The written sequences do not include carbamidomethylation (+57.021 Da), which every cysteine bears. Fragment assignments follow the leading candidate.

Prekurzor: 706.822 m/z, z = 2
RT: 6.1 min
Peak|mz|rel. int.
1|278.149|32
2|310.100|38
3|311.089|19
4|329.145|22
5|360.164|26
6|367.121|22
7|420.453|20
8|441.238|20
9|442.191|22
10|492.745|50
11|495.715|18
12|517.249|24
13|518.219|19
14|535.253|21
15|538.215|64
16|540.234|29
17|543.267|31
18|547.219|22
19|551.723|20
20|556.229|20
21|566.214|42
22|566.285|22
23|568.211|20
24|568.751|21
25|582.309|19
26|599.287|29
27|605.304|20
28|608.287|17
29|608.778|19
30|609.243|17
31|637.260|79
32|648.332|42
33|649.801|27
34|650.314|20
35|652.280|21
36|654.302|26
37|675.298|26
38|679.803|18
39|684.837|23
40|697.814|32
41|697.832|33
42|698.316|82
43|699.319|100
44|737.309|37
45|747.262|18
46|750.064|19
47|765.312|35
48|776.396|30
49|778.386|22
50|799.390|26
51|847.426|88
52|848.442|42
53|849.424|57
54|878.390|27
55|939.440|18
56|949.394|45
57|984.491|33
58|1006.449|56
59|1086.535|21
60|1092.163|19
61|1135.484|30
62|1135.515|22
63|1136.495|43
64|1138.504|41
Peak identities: {"278.149": "y_2", "535.253": "y_4", "648.332": "y_5", "776.396": "y_6", "847.426": "y_7", "984.491": "y_8", "492.745": "y_8^2+", "543.267": "y_9^2+", "566.214": "b_5", "637.260": "b_6", "765.312": "b_7", "878.390": "b_8", "1006.449": "b_9", "1135.515": "b_10", "517.249": "y_4-H2O", "518.219": "y_4-NH3", "599.287": "y_10-NH3^2+", "649.801": "y_11-NH3^2+", "310.100": "b_3-H2O", "311.089": "b_3-NH3", "737.309": "a_7", "697.814": "precursor-H2O^2+", "698.316": "precursor-NH3^2+", "441.238": "int. AQLQ"}
Potential peptides:
  N[Ammonia-loss]TETHAQLQEMK: 45%
Observed mass: 1411.629 Da

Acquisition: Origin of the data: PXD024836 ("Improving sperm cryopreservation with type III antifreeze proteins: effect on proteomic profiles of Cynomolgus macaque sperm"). Experimental condition: organism: Macaca fascicularis; material: sperm. Protease: trypsin. The instrument used was timsTOF Pro.